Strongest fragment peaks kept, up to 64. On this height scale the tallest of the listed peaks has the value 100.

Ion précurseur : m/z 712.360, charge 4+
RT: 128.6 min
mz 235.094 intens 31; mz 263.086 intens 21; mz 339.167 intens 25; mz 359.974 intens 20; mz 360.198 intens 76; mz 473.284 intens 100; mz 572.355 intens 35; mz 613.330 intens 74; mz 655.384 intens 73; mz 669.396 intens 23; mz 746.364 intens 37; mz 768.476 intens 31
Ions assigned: 235.094 -> a2, 263.086 -> b2, 360.198 -> y4, 473.284 -> y5, 572.355 -> y6, 655.384 -> y7-CH4SO, 746.364 -> b6, 768.476 -> y8-CH4SO
Possible identities: {"C[Methylthio]LLDRVPEEEKDTNVQVLM[Oxidation]VLGAGR": "60%"}
Observed mass: 2845.411 Da

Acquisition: Source species: Homo sapiens. The sample: strain: HEK293T; material: cells (anti-FLAG immunoprecipitate); time: 48 h after transfection; extract: glycine eluate, trypsin digest. Digested with trypsin. For these measurements the instrument was Q Exactive and fragmentation was done by HCD.